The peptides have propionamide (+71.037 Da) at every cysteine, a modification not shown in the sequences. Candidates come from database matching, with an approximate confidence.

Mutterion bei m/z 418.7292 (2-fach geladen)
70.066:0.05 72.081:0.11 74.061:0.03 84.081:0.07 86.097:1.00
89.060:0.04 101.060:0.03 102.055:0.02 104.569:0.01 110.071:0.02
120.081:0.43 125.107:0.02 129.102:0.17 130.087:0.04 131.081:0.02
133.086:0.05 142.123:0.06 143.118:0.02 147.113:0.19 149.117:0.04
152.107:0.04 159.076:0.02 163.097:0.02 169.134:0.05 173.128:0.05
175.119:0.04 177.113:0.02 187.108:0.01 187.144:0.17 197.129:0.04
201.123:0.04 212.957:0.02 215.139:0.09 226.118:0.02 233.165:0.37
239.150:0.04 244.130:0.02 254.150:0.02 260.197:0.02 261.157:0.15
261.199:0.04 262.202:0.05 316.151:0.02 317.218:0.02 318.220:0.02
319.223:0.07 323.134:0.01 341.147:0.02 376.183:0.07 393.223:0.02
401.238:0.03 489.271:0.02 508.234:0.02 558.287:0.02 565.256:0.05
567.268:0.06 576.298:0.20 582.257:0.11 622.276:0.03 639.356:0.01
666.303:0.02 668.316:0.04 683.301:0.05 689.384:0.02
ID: FISIDNK
Probability correct: 99%
PTMs: none
Chemical formula: C38H61N9O12
Matched intensity: 61%
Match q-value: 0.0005
Source protein: Renalase, FAD dependent amine oxidase (RNLS, A0AAA9RSY3)
Measured neutral mass: 835.444 Da
Order not shown by the fragments: none
Fragment annotation: 86.097 immonium L/I, 120.081 immonium F, 233.165 a2, 576.298 b5, 147.113 y1, 129.102 y1-H2O, 261.157 b2, 84.081 immonium K-NH3, 376.183 y3, 173.128 int. IS-CO, 130.087 y1-NH3, 201.123 int. IS, 689.384 y6, 316.151 int. SID, 489.271 y4, 558.287 b5-H2O, 244.130 y2-NH3

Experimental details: Source organism: Bos taurus. Conditions of this sample: strain: German Holstein; material: kidney cortex and medulla; medium: total mixed ration, 15% crude protein. The protease used was trypsin. The measurements were made on Q Exactive HF.